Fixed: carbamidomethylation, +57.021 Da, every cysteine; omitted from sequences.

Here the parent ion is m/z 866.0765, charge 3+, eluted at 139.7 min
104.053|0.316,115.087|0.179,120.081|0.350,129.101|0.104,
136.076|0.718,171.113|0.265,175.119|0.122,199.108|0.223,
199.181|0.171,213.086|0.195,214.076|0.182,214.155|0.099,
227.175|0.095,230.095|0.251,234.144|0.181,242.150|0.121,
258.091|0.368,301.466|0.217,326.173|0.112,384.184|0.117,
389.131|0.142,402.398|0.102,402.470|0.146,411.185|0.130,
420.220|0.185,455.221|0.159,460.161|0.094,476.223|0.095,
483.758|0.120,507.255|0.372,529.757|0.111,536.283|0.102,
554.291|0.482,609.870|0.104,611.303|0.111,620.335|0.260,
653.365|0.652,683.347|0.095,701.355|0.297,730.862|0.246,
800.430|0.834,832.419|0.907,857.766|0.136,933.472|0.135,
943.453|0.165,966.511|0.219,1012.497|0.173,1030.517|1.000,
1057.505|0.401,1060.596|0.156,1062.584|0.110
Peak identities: y2 234.144; y3 420.220; y4 507.255; y5 620.335; y7 832.419; y8 933.472; y9 1030.517; b7 554.291; b8 653.365; b9 800.430; b11 1057.505; y1-H2O 129.101; y9-H2O 1012.497; b7-H2O 536.283; int. AV 171.113; int. PT 199.108; int. PD 213.086; int. PC-CO 230.095; int. AAV 242.150; int. PC 258.091; int. PAGSA 384.184; int. PCM 389.131; int. PTPD 411.185; int. PAGSAA 455.221; int. PTPDIS 611.303; imm. M 104.053; imm. F 120.081; imm. Y 136.076
Best hit: VPAGSAAVFPCMASGYPTPDISWSK
Conf.: good
Elemental formula: C117H174N28O35S2; Theoretical neutral mass: 2595.2138 Da; Precursor mass error: -2.4 ppm; Intensity explained: 73%; Bond coverage: 11 of 24; Neutral mass: 2595.208 Da; Order not shown by the fragments: V1-A7, P10-C11, M12-Y16, P19-D20, S24-K25

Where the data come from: Source species: Sus scrofa domesticus. Proteins were cut into peptides with trypsin. Which instrument and fragmentation? Q Exactive HF and HCD.